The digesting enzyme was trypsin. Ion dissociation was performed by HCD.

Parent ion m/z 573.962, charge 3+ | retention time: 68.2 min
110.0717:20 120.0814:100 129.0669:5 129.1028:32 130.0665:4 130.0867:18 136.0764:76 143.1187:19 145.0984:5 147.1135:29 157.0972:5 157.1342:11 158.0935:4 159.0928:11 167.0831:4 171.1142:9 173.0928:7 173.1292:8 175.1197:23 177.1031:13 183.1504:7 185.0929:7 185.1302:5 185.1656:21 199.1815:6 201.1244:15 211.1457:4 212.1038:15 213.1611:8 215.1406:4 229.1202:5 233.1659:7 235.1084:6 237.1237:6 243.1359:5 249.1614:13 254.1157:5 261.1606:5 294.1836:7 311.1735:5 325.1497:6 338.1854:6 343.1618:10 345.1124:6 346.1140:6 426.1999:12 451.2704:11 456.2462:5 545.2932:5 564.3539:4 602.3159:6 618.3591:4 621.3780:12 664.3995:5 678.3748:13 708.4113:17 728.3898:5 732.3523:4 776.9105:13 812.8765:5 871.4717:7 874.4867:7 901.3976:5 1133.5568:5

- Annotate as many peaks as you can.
  y1 175.1197, y2 338.1854, y3 451.2704, y4 564.3539, y5 621.3780, y6 708.4113, y7 871.4717, y9 1133.5568, y1-17 158.0935, a2 249.1614, internal PNV 311.1735, internal PNVD 426.1999, Imm-F 120.0814, Imm-Y 136.0764

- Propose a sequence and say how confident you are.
  LYPNVDFYSGLIYR
Match confidence: very high

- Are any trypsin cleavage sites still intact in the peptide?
  None were missed.

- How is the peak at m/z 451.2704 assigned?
  The signal at m/z 451.2704 is annotated y3: the last 3 residues (IYR), charge 1+.

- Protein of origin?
  Citrate synthase (LOC123123023, A0A3B6MYE4), residues 406 to 419 (not unique: other genes encoding it, 3).

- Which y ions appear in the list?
  y1, y2, y3, y4, y5, y6, y7 and y9.